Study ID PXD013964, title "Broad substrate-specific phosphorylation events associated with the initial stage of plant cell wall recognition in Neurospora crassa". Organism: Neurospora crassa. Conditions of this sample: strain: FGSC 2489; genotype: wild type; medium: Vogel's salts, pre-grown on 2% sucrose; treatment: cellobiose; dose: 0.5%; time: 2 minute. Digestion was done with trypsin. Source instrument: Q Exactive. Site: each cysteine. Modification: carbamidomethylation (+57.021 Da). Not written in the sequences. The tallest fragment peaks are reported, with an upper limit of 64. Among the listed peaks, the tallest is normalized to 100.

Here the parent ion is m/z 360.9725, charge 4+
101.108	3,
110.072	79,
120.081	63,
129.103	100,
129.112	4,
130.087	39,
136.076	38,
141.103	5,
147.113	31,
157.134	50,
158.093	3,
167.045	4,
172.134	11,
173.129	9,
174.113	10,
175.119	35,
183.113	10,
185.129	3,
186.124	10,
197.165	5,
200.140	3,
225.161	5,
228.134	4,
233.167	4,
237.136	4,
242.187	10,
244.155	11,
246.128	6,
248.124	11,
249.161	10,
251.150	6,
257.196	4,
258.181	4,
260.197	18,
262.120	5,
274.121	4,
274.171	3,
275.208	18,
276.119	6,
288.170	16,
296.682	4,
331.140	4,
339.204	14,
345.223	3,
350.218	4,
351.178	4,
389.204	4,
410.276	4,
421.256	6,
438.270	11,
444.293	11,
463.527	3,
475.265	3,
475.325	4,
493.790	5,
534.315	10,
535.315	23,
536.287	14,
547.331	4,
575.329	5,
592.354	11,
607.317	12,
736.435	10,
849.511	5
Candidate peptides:
* KLNVHLFNSLKK (confidence 99%)
PTMs: none; Formula: C67H113N19O16; Calculated mass: 1439.8613 Da; Precursor error: -0.3 ppm; Share of listed intensity explained: 56%; Bonds covered: 7 of 11; From protein: Bystin (NCU08323, Q7SA65); Neutral mass: 1439.861 Da
Ions assigned:
101.108	3 a1,
110.072	79 immonium H,
120.081	63 immonium F,
129.103	100 y1-H2O,
129.112	4 unassigned,
130.087	39 y1-NH3,
136.076	38 unassigned,
141.103	5 unassigned,
147.113	31 y1,
157.134	50 unassigned,
158.093	3 unassigned,
167.045	4 unassigned,
172.134	11 unassigned,
173.129	9 unassigned,
174.113	10 unassigned,
175.119	35 unassigned,
183.113	10 unassigned,
185.129	3 unassigned,
186.124	10 unassigned,
197.165	5 unassigned,
200.140	3 internal-LN-CO,
225.161	5 b2-NH3,
228.134	4 internal-LN,
233.167	4 unassigned,
237.136	4 internal-VH,
242.187	10 b2,
244.155	11 unassigned,
246.128	6 unassigned,
248.124	11 unassigned,
249.161	10 unassigned,
251.150	6 internal-HL,
257.196	4 y2-H2O,
258.181	4 y2-NH3,
260.197	18 unassigned,
262.120	5 internal-FN,
274.121	4 unassigned,
274.171	3 unassigned,
275.208	18 y2,
276.119	6 unassigned,
288.170	16 b5-NH3(2+),
296.682	4 b5(2+),
331.140	4 unassigned,
339.204	14 b3-NH3,
345.223	3 unassigned,
350.218	4 internal-VHL,
351.178	4 internal-NVH,
389.204	4 unassigned,
410.276	4 unassigned,
421.256	6 unassigned,
438.270	11 unassigned,
444.293	11 unassigned,
463.527	3 unassigned,
475.265	3 b8-NH3(2+),
475.325	4 y4,
493.790	5 y8(2+),
534.315	10 y9-H2O(2+),
535.315	23 unassigned,
536.287	14 unassigned,
547.331	4 unassigned,
575.329	5 b5-NH3,
592.354	11 b5,
607.317	12 unassigned,
736.435	10 y6,
849.511	5 y7